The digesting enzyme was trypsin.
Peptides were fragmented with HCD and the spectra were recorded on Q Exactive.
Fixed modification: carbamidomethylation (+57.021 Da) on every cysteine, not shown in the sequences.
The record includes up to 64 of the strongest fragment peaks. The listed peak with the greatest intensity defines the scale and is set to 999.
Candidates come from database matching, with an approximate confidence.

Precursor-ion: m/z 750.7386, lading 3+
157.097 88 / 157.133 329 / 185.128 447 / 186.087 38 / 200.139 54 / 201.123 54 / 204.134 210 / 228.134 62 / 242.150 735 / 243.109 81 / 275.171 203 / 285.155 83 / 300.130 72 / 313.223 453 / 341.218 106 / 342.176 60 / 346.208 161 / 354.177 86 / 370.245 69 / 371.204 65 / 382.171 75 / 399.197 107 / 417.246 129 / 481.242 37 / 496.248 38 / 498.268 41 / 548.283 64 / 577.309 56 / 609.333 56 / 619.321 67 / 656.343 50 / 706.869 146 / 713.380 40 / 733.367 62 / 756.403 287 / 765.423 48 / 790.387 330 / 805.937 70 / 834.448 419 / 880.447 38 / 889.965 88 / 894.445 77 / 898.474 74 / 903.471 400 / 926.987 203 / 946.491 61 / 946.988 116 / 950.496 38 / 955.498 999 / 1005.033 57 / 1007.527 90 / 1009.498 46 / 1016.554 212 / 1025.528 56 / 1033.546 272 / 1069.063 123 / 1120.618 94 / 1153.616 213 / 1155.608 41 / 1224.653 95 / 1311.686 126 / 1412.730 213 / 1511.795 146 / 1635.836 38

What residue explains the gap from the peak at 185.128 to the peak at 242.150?
The difference is 57.022, which corresponds to glycine (G), residue mass 57.021.

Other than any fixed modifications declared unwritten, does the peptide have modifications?
Nope.

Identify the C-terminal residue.
Lysine, symbol K.

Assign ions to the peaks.
m/z 955.50: y21²⁺
m/z 242.15: b3
m/z 313.22: a4
m/z 185.13: b2
m/z 834.45: y18²⁺
m/z 903.47: y10
m/z 790.39: y9
m/z 157.13: a2
m/z 756.40: y16²⁺
m/z 1033.55: y23²⁺
m/z 1153.62: y12
m/z 1412.73: y15
m/z 1016.55: y11
m/z 204.13: y2
m/z 926.99: y20²⁺
m/z 275.17: y3
m/z 346.21: y4
m/z 706.87: y15²⁺
m/z 1511.80: y16
m/z 417.25: y5
m/z 1311.69: y14
m/z 1069.06: y24²⁺
m/z 946.99: y21-NH3²⁺
m/z 341.22: b4
m/z 1224.65: y13
m/z 157.10: GV internal
m/z 889.97: y19-NH3²⁺
m/z 285.16: QGV internal
m/z 243.11: GGQ internal
m/z 898.47: y19²⁺
m/z 300.13: GGQG internal
m/z 805.94: y17²⁺
m/z 619.32: y7
m/z 548.28: y6
m/z 733.37: y8
m/z 228.13: AGV internal
m/z 946.49: y21-H2O²⁺
m/z 342.18: VGGQ internal
m/z 1005.03: y22²⁺
m/z 577.31: y12²⁺
m/z 201.12: VT internal
m/z 656.34: y14²⁺
m/z 186.09: GQ internal

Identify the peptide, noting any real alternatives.
  IAGVGGQGVVTSAHIIGNAMAAAGK (99%)

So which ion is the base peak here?
Ion y21²⁺ is the peak at m/z 955.498: the last 21 residues (GGQGVVTSAHIIGNAMAAAGK), charge 2+.

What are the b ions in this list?
b2, b3 and b4.

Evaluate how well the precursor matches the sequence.
m/z calculated: 750.7390. Resulting error: -0.5 ppm.

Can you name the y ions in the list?
y2, y3, y4, y5, y6, y7, y8, y9, y10, y11, y12, y13, y14, y15, y16, y17, y18, y19, y20, y21, y22, y23 and y24.